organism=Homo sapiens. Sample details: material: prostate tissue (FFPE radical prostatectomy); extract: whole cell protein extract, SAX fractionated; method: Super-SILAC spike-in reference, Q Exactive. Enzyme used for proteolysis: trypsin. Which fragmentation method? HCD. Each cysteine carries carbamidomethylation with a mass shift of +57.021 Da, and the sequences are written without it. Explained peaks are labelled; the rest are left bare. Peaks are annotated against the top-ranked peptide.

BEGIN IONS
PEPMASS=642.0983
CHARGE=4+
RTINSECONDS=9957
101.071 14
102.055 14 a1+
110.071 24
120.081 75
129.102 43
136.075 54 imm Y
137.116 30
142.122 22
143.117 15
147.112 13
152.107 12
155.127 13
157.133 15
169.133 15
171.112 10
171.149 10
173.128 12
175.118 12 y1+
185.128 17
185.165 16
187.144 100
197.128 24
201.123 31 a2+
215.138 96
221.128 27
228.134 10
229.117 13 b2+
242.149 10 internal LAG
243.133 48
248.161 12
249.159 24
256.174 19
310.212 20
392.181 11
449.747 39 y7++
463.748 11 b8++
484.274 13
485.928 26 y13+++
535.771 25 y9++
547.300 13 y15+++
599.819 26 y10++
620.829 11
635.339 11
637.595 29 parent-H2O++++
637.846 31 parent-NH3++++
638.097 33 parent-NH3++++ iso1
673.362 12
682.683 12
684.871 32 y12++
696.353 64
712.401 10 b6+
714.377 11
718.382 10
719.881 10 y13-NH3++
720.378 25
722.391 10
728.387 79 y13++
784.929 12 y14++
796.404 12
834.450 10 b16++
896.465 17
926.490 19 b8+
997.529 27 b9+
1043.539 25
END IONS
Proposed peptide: EVERVVVDALSGLKGDLAGRYYR
Certainty: almost certain
Lower-ranked matches: -
Modified residues: none; Elemental formula: C113H185N33O35; Monoisotopic mass: 2564.3711 Da; Precursor error: -2.7 ppm; Bonds covered: 10 of 22; Measured neutral mass: 2564.364 Da